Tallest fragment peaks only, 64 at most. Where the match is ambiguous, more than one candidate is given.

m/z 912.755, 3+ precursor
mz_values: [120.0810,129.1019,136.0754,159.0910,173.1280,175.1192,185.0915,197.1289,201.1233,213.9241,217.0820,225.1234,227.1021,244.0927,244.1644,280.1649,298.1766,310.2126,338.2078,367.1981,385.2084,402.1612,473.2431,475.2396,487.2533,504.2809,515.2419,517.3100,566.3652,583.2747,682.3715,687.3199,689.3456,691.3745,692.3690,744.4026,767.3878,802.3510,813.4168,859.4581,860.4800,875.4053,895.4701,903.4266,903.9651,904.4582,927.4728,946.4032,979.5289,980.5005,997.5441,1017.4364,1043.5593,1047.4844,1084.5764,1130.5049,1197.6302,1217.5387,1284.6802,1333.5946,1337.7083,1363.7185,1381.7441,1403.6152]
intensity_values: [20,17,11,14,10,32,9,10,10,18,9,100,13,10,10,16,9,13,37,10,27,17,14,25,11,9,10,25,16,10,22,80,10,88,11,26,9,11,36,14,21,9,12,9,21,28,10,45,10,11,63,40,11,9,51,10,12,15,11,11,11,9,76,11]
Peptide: TDQGIEFLTQAEADSLAGSDPDYHR, almost certain
Modifications: none
Theoretical neutral mass: 2735.2311 Da
Observed mass: 2735.243 Da
Order taken from the database: T1-D2, Q3-G4, E6-L8, T9-E12, A13-D14, G18-S19, P21-D22, Y23-H24
Marked peaks: 175.1192 y1 | 475.2396 y3 | 687.3199 y5 | 802.3510 y6 | 946.4032 y8 | 1017.4364 y9 | 1130.5049 y10 | 1217.5387 y11 | 1403.6152 y13 | 217.0820 b2 | 402.1612 b4 | 515.2419 b5 | 904.4582 b8 | 487.2533 a5 | 120.0810 immonium F | 136.0754 immonium Y

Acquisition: Enzyme used for proteolysis: trypsin. MS/MS on Q Exactive HF, fragmentation by HCD.